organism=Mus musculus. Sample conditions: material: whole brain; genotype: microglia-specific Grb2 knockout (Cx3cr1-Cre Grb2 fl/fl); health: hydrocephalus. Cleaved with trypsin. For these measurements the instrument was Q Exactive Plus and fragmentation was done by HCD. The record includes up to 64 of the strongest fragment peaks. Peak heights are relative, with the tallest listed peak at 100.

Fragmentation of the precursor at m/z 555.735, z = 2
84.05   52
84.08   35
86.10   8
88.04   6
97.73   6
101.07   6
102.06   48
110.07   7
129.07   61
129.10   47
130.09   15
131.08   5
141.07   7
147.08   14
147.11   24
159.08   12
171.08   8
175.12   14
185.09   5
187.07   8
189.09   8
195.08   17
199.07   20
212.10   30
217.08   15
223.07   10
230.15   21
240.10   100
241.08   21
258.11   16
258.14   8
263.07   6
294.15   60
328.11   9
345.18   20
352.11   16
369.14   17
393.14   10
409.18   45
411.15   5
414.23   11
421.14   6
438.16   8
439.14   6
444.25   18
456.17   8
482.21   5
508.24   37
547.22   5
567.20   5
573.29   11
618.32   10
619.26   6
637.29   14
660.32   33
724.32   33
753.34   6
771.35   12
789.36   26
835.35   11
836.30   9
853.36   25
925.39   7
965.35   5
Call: EQESEVDM(+15.99)K
Match probability: 99%
Also possible: none in contention
Modifications: oxidation on M8
Elemental formula: C43H71N11O21S
Theoretical neutral mass: 1109.4547 Da
Matched intensity: 70%
Bonds covered: 7 of 8
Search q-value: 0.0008
Protein match: NADH dehydrogenase [ubiquinone] iron-sulfur protein 8, mitochondrial (Ndufs8, Q8K3J1)
Organism: Mus musculus
Precursor neutral mass: 1109.455 Da
Residues whose order the peaks leave open: E1-Q2
Fragment ions: 147.11 (y1), 294.15 (y2), 409.18 (y3), 508.24 (y4), 637.29 (y5), 724.32 (y6), 853.36 (y7), 258.11 (b2), 129.10 (y1-H2O), 130.09 (y1-NH3), 230.15 (y2-CH4SO), 345.18 (y3-CH4SO), 444.25 (y4-CH4SO), 573.29 (y5-CH4SO), 660.32 (y6-CH4SO), 789.36 (y7-CH4SO), 835.35 (y7-H2O), 482.21 (y8-H2O++), 240.10 (b2-H2O), 241.08 (b2-NH3), 369.14 (b3-H2O), 456.17 (b4-H2O), 102.06 (a1), 547.22 (prec-NH3++), 189.09 (internal ES-CO), 199.07 (internal ES-H2O), 217.08 (internal ES), 263.07 (internal DM(+15.99)), 84.05 (E-H2O immonium), 84.08 (K-NH3 immonium), 88.04 (D immonium), 101.07 (Q immonium)